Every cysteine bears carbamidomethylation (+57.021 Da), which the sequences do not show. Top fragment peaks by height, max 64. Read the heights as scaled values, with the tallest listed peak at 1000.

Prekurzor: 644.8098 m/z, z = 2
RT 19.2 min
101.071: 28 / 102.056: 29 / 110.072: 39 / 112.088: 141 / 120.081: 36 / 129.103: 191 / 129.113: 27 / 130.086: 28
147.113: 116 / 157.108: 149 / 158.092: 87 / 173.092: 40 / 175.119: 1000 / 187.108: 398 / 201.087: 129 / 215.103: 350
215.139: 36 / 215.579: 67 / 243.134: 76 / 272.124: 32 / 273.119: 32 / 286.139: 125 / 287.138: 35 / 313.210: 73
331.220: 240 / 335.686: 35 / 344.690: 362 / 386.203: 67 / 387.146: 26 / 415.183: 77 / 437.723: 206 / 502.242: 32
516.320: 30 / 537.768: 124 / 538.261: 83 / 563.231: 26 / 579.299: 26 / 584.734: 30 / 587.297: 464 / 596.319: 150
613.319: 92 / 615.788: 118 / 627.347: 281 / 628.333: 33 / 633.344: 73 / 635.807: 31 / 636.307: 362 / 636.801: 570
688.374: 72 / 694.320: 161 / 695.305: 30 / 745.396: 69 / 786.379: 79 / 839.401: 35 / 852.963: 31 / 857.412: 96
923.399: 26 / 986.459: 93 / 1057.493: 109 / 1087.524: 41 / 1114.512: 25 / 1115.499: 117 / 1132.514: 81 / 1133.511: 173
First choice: DVAEADEVERR - 0.99
PTMs: none
Chemical formula: C51H85N17O22
Theoretical neutral mass: 1287.6055 Da
Bonds covered: 7 of 10
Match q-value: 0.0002
From protein: Integral membrane protein (FRAAL0036, Q0RUM0)
Observed mass: 1287.605 Da
Order not fixed by the main ion series: A5-D6, E7-E9
Fragment annotation:
101.071: 28 = unknown / 102.056: 29 = Imm-E / 110.072: 39 = unknown / 112.088: 141 = Imm-R-NH3 / 120.081: 36 = unknown / 129.103: 191 = unknown / 129.113: 27 = Imm-R / 130.086: 28 = unknown
147.113: 116 = unknown / 157.108: 149 = y1-H2O / 158.092: 87 = y1-NH3 / 173.092: 40 = internal AE-CO / 175.119: 1000 = y1 / 187.108: 398 = a2 / 201.087: 129 = internal AE / 215.103: 350 = b2
215.139: 36 = unknown / 215.579: 67 = unknown / 243.134: 76 = unknown / 272.124: 32 = internal AEA / 273.119: 32 = unknown / 286.139: 125 = b3 / 287.138: 35 = unknown / 313.210: 73 = y2-H2O
331.220: 240 = y2 / 335.686: 35 = y5-H2O++ / 344.690: 362 = y5++ / 386.203: 67 = unknown / 387.146: 26 = unknown / 415.183: 77 = b4 / 437.723: 206 = y7++ / 502.242: 32 = y8++
516.320: 30 = unknown / 537.768: 124 = y9++ / 538.261: 83 = unknown / 563.231: 26 = unknown / 579.299: 26 = unknown / 584.734: 30 = unknown / 587.297: 464 = y10++ / 596.319: 150 = unknown
613.319: 92 = unknown / 615.788: 118 = unknown / 627.347: 281 = unknown / 628.333: 33 = unknown / 633.344: 73 = unknown / 635.807: 31 = parent-H2O++ / 636.307: 362 = unknown / 636.801: 570 = unknown
688.374: 72 = y5 / 694.320: 161 = unknown / 695.305: 30 = unknown / 745.396: 69 = unknown / 786.379: 79 = y6-NH3 / 839.401: 35 = unknown / 852.963: 31 = unknown / 857.412: 96 = y7-NH3
923.399: 26 = unknown / 986.459: 93 = y8-NH3 / 1057.493: 109 = y9-NH3 / 1087.524: 41 = unknown / 1114.512: 25 = unknown / 1115.499: 117 = unknown / 1132.514: 81 = unknown / 1133.511: 173 = unknown

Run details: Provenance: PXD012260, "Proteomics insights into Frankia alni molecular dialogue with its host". Taxonomy: Frankia alni ACN14a. Sample details: strain: ACN14a. The proteins were cleaved with trypsin. The instrument used was Q Exactive.